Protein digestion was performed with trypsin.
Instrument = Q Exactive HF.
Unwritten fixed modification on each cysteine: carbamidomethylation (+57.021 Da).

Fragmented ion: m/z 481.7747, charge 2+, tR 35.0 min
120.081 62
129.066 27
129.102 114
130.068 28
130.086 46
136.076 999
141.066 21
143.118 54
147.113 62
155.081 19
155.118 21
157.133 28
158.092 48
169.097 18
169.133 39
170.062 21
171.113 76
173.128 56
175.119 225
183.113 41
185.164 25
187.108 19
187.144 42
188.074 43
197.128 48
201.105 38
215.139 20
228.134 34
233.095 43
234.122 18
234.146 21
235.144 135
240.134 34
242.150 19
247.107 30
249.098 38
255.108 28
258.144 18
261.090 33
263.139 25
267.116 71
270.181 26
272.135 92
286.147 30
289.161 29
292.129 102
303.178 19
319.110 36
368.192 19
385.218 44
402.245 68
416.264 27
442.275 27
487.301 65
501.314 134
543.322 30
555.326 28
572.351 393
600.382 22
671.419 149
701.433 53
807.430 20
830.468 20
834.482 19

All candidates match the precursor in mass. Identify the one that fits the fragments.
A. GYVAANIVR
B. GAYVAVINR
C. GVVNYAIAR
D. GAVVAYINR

Choice B, GAYVAVINR.

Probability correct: 99%
Interpreted peaks: 129.066 is b2, 136.076 is imm(Y), 143.118 is internal VA-CO, 158.092 is y1-NH3, 171.113 is internal VA, 175.119 is y1, 228.134 is internal IN, 235.144 is internal YV-CO, 263.139 is internal YV, 270.181 is internal VAV, 272.135 is y2-NH3, 289.161 is y2, 292.129 is b3, 385.218 is y3-NH3, 402.245 is y3, 501.314 is y4, 555.326 is y5-NH3, 572.351 is y5, 671.419 is y6, 834.482 is y7